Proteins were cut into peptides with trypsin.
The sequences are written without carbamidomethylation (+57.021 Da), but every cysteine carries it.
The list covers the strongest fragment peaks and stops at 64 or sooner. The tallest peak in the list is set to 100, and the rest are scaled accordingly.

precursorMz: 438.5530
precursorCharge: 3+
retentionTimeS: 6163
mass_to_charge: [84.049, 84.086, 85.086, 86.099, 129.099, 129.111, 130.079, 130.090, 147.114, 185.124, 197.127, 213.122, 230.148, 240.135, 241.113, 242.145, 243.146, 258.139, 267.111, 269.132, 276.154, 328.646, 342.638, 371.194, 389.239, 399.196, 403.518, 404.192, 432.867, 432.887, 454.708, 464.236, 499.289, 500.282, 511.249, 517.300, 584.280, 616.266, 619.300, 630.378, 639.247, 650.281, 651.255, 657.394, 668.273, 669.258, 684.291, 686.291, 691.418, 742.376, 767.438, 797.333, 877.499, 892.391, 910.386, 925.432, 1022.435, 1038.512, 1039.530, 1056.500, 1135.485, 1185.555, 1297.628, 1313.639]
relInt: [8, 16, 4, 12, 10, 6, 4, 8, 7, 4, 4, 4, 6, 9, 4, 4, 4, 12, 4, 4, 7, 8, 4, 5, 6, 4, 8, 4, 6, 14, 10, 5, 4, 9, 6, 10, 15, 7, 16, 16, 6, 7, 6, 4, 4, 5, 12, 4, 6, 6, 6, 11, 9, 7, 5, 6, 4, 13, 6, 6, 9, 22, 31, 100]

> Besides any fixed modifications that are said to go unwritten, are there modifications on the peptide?
No.

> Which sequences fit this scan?
* KEECHLQLEK (99%)

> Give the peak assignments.
86.099,imm. L/I
147.114,y1
230.148,a2
240.135,b2-18
241.113,b2-17
276.154,y2
342.638,b5^2
371.194,int QLE
389.239,y3
432.887,p-17^3
454.708,b7-17^2
464.236,y7^2
499.289,y4-18
511.249,b8-17^2
517.300,y4
584.280,b9^2
630.378,y5
684.291,b5
767.438,y6
925.432,b7
1038.512,b8
1056.500,y8
1185.555,y9

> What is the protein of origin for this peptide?
ABC transporter ATP-binding protein (EGW01_04955, A0A2A6T1R5, Helicobacter pylori), residues 114 to 123 (not unique: other genes encoding it, 22).

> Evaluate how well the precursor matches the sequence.
The error is -5.6 ppm, given a calculated m/z of 438.5555.

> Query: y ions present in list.
y1, y2, y3, y4, y5, y6, y7, y8 and y9.

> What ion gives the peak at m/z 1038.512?
The ion b8 gives the peak at m/z 1038.512; it corresponds to the first 8 residues (KEECHLQL), charge 1+.